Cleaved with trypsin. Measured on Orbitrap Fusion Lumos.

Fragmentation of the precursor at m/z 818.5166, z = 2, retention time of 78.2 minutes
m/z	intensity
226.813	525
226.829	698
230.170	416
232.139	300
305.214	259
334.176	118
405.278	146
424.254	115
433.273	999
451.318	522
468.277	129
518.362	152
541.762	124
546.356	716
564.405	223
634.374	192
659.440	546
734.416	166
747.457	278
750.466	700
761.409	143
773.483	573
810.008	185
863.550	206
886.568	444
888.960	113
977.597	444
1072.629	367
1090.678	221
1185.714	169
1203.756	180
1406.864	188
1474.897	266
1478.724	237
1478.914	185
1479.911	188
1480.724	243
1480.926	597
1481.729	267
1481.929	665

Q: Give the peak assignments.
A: 451.32 -> y1 +K[TMTpro], 564.41 -> y2 +L, 750.47 -> y4 +GE, 863.55 -> y5 +I, 977.60 -> y6 +N, 1090.68 -> y7 +I, 1203.76 -> y8 +I, 433.27 -> b1 +[TMTpro]-Q, 546.36 -> b2 +I, 659.44 -> b3 +I, 773.48 -> b4 +N, 886.57 -> b5 +I, 1072.63 -> b7 +GE, 1185.71 -> b8 +L, 405.28 -> a1, 518.36 -> a2, 810.01 -> parent-NH3++, 305.21 -> intact tag

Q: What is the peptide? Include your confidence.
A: [TMTpro]-QIINIGELK[TMTpro] (99%)

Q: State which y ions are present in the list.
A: y1, y2, y4, y5, y6, y7 and y8.

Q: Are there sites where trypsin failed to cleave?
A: Zero.